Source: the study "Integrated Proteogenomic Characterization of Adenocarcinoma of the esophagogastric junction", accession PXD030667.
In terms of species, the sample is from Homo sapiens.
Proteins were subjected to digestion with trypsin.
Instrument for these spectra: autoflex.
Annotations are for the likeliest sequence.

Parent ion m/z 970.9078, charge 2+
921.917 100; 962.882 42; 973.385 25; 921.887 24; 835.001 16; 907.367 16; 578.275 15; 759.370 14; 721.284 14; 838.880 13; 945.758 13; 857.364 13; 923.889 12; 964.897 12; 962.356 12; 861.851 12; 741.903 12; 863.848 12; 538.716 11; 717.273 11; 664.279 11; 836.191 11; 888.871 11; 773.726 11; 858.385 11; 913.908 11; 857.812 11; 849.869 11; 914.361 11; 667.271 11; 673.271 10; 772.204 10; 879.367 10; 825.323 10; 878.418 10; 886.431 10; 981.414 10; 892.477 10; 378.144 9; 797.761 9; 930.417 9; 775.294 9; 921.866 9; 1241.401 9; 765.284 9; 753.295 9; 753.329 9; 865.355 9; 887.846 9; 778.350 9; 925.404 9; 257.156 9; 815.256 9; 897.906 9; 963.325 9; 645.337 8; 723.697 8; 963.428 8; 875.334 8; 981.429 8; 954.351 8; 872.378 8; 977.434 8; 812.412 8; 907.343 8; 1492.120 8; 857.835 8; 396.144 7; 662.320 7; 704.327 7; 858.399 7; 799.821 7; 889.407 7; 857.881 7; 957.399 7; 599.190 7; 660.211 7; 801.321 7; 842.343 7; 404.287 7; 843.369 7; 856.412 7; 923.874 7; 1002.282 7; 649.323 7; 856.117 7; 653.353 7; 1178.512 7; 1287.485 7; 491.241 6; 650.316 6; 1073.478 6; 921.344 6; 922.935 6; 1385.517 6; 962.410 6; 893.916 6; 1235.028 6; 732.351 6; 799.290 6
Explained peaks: 491.241 (y4), 578.275 (y5), 649.323 (y6), 778.350 (y7), 857.812 (y15(2+)), 914.361 (y16(2+)), 753.329 (b6), 538.716 (b9(2+)), 865.355 (y16-98(2+)), 879.367 (b8-98), 673.271 (b12-18(2+)), 717.273 (b13-17(2+)), 825.323 (b15-17(2+)), 921.917 (p-98(2+)), 962.410 (p-17(2+))
Likeliest peptide: LINDC[Carbamidomethyl]HGS[Phospho]VSEASSEQK
Estimated probability: 0.70
Competing matches: LINDC[Carbamidomethyl]HGSVS[Phospho]EASSEQK - 0.25
Protein: Lipopolysaccharide-responsive and beige-like anchor protein (LRBA, P50851); Protein's organism: Homo sapiens